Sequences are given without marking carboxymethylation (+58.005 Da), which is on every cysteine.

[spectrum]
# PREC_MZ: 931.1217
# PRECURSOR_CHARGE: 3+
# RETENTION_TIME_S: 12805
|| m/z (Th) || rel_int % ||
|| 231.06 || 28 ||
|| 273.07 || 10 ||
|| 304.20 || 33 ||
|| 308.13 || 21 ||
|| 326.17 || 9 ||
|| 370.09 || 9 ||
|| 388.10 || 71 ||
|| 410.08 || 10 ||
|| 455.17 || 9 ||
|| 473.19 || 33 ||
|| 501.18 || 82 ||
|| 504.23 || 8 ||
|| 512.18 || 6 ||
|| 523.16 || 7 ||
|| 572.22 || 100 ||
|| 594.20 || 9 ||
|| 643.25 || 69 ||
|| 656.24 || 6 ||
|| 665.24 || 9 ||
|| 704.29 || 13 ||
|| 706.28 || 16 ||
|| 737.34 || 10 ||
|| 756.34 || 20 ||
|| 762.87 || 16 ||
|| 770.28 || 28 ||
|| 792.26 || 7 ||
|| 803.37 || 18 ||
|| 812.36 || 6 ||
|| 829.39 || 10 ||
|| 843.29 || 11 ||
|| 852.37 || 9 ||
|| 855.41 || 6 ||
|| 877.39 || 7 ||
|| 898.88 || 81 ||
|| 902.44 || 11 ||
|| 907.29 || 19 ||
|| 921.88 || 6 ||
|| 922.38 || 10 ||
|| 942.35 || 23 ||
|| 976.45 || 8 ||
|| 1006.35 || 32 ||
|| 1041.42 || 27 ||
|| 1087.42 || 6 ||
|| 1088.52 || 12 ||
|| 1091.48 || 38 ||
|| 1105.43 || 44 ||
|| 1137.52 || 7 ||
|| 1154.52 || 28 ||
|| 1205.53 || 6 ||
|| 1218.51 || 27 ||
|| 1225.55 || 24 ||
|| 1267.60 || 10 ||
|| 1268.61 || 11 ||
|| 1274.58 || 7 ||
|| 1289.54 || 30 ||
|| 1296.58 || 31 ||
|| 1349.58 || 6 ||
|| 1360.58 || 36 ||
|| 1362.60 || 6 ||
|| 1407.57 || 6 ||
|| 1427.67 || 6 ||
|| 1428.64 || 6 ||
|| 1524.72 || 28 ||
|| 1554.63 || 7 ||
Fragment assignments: y5-H2O(2+) 308.13, y4 504.23, y6 704.29, y14(2+) 762.87, y7 803.37, b7-NH3 812.36, b7 829.39, y8 902.44, y9 1088.52, b10-NH3 1137.52, y13 1427.67, y14 1524.72
Hits:
- QHFVSTEPVELPGPGQWVVAECPAR (90%)
Error: -0.1 ppm
Intensity explained: 12%
Precursor neutral mass: 2790.343 Da
Stretches of unproven order: Q1-E7, P8-L11, G13-Q16, A20-E21, C22-R25

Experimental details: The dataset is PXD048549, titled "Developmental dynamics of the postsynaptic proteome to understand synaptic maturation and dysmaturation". The study's record names Callithrix jacchus and Mus musculus. Proteins were cut into peptides with trypsin. MS/MS on Q Exactive HF-X, fragmentation by HCD.